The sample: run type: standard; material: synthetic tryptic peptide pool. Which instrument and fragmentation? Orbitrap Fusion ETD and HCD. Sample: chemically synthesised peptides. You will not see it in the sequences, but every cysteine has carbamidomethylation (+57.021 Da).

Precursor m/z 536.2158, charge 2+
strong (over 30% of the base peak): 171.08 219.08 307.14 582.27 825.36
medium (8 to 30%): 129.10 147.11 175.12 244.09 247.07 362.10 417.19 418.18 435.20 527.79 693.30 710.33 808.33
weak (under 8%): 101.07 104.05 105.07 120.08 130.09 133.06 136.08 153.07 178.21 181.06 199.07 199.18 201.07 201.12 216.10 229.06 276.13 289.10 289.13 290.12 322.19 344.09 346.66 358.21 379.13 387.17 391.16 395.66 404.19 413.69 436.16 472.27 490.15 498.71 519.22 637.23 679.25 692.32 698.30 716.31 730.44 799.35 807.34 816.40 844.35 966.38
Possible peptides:
  DMDQFQCK (confident, 99%)
Mods: only the fixed ones | Precursor mass error: +0.9 ppm | Cleavages seen: 6 of 7 | Cleavage: one end was not made by the enzyme
Matched peaks: [(147.11, "y1"), (307.14, "y2"), (435.20, "y3"), (582.27, "y4"), (710.33, "y5"), (825.36, "y6"), (247.07, "b2"), (362.10, "b3"), (637.23, "b5"), (129.10, "y1-H2O"), (130.09, "y1-NH3"), (289.13, "y2-H2O"), (290.12, "y2-NH3"), (417.19, "y3-H2O"), (418.18, "y3-NH3"), (693.30, "y5-NH3"), (807.34, "y6-H2O"), (808.33, "y6-NH3"), (229.06, "b2-H2O"), (344.09, "b3-H2O"), (219.08, "a2"), (216.10, "DQ-CO internal"), (244.09, "DQ internal"), (276.13, "QF internal"), (289.10, "QC internal"), (391.16, "DQF internal"), (404.19, "QFQ internal"), (436.16, "FQC internal"), (519.22, "DQFQ internal"), (101.07, "imm Q"), (104.05, "imm M"), (120.08, "imm F")]